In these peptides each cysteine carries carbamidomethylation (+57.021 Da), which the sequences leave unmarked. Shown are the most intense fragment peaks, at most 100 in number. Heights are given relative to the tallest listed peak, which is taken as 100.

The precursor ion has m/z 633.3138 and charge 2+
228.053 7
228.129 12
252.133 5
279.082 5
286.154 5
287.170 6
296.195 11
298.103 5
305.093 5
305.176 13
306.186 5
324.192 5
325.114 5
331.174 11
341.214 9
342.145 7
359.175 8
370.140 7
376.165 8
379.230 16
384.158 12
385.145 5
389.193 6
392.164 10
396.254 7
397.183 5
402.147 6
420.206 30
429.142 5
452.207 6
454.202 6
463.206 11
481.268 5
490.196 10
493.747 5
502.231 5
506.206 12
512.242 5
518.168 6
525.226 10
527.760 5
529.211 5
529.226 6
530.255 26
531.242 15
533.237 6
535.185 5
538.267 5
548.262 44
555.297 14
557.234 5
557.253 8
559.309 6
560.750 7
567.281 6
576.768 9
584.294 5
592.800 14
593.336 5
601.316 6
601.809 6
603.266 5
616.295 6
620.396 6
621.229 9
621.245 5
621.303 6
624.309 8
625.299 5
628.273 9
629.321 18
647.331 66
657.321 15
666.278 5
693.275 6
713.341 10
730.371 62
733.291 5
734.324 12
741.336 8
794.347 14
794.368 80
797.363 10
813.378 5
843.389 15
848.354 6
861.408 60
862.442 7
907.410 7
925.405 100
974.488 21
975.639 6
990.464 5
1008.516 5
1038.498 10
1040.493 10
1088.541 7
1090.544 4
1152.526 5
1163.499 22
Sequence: LNLMM(ox)VQDASK, 0.95
Elemental formula: C52H92N14O18S2
Theoretical neutral mass: 1264.6155 Da
Precursor error: -2.0 ppm
Bonds covered: 8 of 10
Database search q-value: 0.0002
Order not fixed by the main ion series: A9-K11
Identified fragments:
925.405	y8+
794.368	y7+
647.331	y6+
730.371	y7-CH4SO+
861.408	y8-CH4SO+
548.262	y5+
420.206	y4+
530.255	y5-H2O+
974.488	y9-CH4SO+
629.321	y6-H2O+
531.242	y5-NH3+
305.176	y3+
506.206	internal NLMM(ox)
228.129	b2+
463.206	y8++
490.196	internal M(ox)VQD
1038.498	y9+
392.164	internal LMM(ox)
341.214	b3+
576.768	y10++
624.309	precursor-H2O++
454.202	y8-H2O++
287.170	y3-H2O+
1152.526	y10+
324.192	b3-NH3+

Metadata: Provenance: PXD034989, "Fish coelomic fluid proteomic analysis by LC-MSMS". The peptides result from digestion with trypsin. Data were collected on timsTOF Pro.